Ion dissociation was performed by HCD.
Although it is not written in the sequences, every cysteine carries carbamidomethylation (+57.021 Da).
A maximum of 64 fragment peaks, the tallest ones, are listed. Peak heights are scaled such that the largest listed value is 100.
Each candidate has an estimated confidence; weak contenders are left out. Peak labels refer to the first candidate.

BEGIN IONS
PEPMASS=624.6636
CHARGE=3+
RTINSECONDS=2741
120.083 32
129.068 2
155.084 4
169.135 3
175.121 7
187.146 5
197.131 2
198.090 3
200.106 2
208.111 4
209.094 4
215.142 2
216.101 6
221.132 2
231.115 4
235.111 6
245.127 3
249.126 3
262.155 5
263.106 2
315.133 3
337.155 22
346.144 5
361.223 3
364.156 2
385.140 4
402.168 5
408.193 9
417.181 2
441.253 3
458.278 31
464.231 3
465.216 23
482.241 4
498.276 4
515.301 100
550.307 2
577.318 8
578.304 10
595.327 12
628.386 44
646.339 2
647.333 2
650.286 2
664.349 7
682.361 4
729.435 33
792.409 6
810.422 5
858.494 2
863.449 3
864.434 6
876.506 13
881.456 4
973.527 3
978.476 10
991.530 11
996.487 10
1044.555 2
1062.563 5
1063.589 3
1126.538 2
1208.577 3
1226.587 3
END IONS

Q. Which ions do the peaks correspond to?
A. [(120.08, "imm. F"), (129.07, "int(AG)"), (155.08, "int(GP)"), (169.14, "int(PV-CO)"), (175.12, "y1+"), (187.15, "int(TL-CO)"), (197.13, "int(PV)"), (198.09, "int(SQ-H2O)"), (200.11, "int(QA)"), (208.11, "b2-H2O+"), (209.09, "b2-NH3+"), (215.14, "int(TL)"), (216.10, "int(SQ)"), (221.13, "y4-NH3++"), (231.12, "int(FT-H2O)"), (235.11, "int(N[Deamidated]F-CO)"), (245.13, "y2-NH3+"), (249.13, "int(FT)"), (262.16, "y2+"), (263.11, "int(N[Deamidated]F)"), (315.13, "int(QAN[Deamidated])"), (337.16, "b3-NH3+"), (346.14, "int(N[Deamidated]FT-H2O)"), (361.22, "y3+"), (364.16, "int(N[Deamidated]FT)"), (402.17, "int(SQAN[Deamidated])"), (408.19, "b4-NH3+"), (441.25, "y4-NH3+"), (458.28, "y4+"), (464.23, "b5-H2O+"), (465.22, "b5-NH3+"), (482.24, "b5+"), (498.28, "y5-NH3+"), (515.30, "y5+"), (577.32, "b6-H2O+"), (578.30, "b6-NH3+"), (595.33, "b6+"), (628.39, "y6+"), (664.35, "b7-H2O+"), (682.36, "b7+"), (729.44, "y7+"), (792.41, "b8-H2O+"), (810.42, "b8+"), (858.49, "y8-H2O+"), (863.45, "b9-H2O+"), (864.43, "b9-NH3+"), (876.51, "y8+"), (881.46, "b9+"), (973.53, "y9-H2O+"), (978.48, "b10-H2O+"), (991.53, "y9+"), (996.49, "b10+"), (1044.56, "y10-H2O+"), (1062.56, "y10+"), (1126.54, "b11-NH3+"), (1226.59, "b12-H2O+")]

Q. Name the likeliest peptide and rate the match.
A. QPQAGLSQAN[Deamidated]FTLGPVSR
Assignment confidence: 99%